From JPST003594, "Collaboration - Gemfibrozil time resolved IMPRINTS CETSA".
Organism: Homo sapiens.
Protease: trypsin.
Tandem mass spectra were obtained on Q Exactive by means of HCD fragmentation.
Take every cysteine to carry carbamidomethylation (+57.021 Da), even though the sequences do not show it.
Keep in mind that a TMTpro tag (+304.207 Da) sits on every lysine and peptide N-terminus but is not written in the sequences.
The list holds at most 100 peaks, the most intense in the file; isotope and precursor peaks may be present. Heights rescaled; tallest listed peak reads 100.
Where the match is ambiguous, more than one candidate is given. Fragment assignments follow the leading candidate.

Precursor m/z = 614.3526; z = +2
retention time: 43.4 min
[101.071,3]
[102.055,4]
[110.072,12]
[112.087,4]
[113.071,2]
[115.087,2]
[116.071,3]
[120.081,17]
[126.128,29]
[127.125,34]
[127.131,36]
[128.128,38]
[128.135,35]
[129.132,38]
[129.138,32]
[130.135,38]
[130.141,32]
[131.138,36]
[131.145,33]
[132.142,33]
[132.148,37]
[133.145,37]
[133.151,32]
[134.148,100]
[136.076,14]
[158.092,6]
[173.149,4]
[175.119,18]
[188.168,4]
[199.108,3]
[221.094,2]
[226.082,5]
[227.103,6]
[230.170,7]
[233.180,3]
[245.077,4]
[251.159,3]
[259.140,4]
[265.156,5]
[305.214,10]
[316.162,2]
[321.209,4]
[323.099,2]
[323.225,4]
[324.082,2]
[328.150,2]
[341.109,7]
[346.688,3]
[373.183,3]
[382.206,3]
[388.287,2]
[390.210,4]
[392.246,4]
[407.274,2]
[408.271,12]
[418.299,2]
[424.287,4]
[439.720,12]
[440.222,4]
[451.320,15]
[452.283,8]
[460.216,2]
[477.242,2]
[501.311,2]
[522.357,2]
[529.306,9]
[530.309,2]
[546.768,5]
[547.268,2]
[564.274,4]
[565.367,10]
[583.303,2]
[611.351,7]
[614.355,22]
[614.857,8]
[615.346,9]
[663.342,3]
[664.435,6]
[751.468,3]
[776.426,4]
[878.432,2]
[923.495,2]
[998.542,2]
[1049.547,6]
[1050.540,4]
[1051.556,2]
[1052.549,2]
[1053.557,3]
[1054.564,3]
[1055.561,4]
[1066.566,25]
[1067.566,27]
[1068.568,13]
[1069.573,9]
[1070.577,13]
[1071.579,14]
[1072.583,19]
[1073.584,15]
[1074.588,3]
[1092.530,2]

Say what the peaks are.
y1 +R (175.119), y4 +GGT (390.210), y5 +S (477.242), y6 +S (564.274), y7 +V (663.342), y8 +L (776.426), b1 +F (452.283), b2 +L (565.367), b3 +V (664.435), b4 +S (751.468), y1-NH3 (158.092), y2-NH3 (259.140), y3-NH3 (316.162), y4-NH3 (373.183), y5-NH3 (460.216), a1 (424.287), precursor 2+ (614.355), imm R-NH3 (112.087), imm F (120.081), whole tag (305.214), tag reporter (126.128), tag reporter (127.125), tag reporter (127.131), tag reporter (128.128), tag reporter (128.135), tag reporter (129.132), tag reporter (129.138), tag reporter (130.135), tag reporter (130.141), tag reporter (131.138), tag reporter (131.145), tag reporter (132.142), tag reporter (132.148), tag reporter (133.145), tag reporter (133.151), tag reporter (134.148), precursor 2+ iso1 (614.857)

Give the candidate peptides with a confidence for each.
FLVSSGGTR
Match probability: 0.99

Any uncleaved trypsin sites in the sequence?
There are none.

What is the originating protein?
Centrosomal protein of 170 kDa (CEP170, Q5SW79), residues 7 to 15.

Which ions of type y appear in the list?
y1, y4, y5, y6, y7 and y8.